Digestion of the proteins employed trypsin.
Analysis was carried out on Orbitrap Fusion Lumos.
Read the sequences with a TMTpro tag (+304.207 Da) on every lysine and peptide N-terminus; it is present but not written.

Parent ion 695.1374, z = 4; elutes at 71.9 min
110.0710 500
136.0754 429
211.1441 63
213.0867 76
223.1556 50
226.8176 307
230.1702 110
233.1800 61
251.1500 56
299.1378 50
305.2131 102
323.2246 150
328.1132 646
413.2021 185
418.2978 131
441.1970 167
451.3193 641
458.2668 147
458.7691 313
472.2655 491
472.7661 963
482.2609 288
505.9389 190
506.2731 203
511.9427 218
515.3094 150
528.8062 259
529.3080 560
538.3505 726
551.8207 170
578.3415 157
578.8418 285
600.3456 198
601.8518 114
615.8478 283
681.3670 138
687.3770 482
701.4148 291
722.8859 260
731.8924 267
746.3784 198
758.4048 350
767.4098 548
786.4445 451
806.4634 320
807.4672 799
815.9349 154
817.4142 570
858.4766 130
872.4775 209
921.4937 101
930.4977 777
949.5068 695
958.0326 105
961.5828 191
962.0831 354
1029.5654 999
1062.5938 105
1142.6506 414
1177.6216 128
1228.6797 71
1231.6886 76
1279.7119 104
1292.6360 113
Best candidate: RLVEYHQMTAPLIGYYSK
Confidence: very strong
Could also be: nothing close
Modified residues: only the fixed ones
Elemental formula: C116[13C]14H203N27[15N]4O33S
Matched intensity: 29%
Backbone bonds with an ion: 11 of 17
Order taken from the database: R1-H6, G14-Y15
Assigned peaks: Imm-H 110.0710; Imm-Y 136.0754; intact tag 305.2131; y1 451.3193; b10³⁺ 511.9427; y2 538.3505; b6²⁺ 551.8207; b7²⁺ 615.8478; b8²⁺ 681.3670; y3 701.4148; b9-H2O²⁺ 722.8859; b9²⁺ 731.8924; b10-H2O²⁺ 758.4048; b10²⁺ 767.4098; b11²⁺ 815.9349; b12²⁺ 872.4775; y5 921.4937
Further peaks fit a co-eluting peptide: LFGGQHLVIAQQSLDR [z=3] - y6 746.3784; b5 807.4672; y7 817.4142; y8 930.4977; y9 1029.5654; y10 1142.6506; y11 1279.7119